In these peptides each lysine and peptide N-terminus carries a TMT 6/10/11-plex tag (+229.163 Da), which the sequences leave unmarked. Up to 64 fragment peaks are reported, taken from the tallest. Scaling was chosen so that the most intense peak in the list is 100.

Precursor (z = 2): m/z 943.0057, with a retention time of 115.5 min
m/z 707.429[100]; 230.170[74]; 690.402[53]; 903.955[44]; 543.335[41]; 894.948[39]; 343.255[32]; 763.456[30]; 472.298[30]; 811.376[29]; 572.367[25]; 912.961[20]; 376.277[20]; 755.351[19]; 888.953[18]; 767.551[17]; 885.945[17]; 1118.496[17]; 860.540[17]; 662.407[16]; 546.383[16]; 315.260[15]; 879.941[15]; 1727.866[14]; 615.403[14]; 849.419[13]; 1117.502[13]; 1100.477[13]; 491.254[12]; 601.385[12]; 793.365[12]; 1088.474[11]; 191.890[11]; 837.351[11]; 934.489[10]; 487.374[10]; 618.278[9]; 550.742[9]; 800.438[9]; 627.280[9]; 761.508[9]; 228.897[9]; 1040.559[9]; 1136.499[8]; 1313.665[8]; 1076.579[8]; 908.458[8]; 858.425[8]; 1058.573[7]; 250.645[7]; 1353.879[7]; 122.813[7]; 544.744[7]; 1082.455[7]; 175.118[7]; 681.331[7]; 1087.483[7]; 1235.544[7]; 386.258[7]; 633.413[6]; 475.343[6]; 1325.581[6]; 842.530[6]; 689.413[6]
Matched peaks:
175.118: y1
230.170: cleaved tag
315.260: a1
343.255: b1
800.438: b5
934.489: p-17^2
1058.573: b7-18
1076.579: b7
1313.665: y11
Candidate sequences:
#1 LNDEVIYYSPSISR, probable, 90%
Modifications: only the fixed ones
Molecular formula: C82[13C]4H134N19[15N]O27
Precursor error: +7.2 ppm
Matched intensity: 16%
From protein: Uncharacterized protein (BWR10_00210, A0AAX0K6M3)
Precursor neutral mass: 1883.997 Da

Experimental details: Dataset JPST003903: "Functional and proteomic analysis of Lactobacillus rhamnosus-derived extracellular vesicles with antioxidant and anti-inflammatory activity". Organism(s): Lacticaseibacillus rhamnosus. Sample conditions: strain: BS-Pro-8 (KCTC 15876BP); material: bacterial vesicles (extracellular vesicles and cell-derived vesicles, pooled); method: TMT 6-plex, nano-LC C18, Orbitrap Exploris 480; tmt channels: extracellular vesicles and cell-derived vesicles. Proteins were subjected to digestion with trypsin. Fragmentation mode: HCD.